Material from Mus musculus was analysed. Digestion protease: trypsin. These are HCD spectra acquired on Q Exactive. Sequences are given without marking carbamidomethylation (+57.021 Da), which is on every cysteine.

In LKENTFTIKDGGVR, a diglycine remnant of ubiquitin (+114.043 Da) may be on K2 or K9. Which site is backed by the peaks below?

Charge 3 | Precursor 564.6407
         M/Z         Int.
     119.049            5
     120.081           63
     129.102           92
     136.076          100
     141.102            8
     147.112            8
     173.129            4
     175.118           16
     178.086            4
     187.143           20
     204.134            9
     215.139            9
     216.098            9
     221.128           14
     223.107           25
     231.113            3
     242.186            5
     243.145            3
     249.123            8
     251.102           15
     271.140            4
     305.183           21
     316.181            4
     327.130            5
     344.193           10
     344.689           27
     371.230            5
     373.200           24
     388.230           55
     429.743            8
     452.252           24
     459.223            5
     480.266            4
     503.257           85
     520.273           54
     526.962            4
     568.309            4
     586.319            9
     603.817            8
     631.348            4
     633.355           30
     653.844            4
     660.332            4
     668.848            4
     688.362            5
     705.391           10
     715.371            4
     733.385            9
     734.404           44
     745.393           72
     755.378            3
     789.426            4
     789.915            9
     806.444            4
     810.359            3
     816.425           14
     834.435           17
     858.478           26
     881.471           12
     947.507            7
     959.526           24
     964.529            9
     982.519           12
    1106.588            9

Result: site K9, LKENTFTIK[GG]DGGVR. The observation of y6^2 at 373.200, y6 at 745.393 and y7 at 858.478 is consistent with K9 and inconsistent with K2.

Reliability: confident, 99%
Ion assignments: 120.081 F immonium, 175.118 y1, 187.143 int TI-CO, 215.139 int TI, 216.098 int NT, 221.128 int TF-CO, 231.113 int TF-H2O, 242.186 b2, 249.123 int TF, 371.230 b3, 373.200 y6^2, 388.230 y4, 429.743 y7^2, 480.266 y8^2, 503.257 y5, 568.309 b5-H2O, 586.319 b5, 705.391 a6, 715.371 b6-H2O, 733.385 b6, 745.393 y6, 789.915 y13^2, 806.444 a7, 816.425 b7-H2O, 834.435 b7, 858.478 y7, 959.526 y8, 1106.588 y9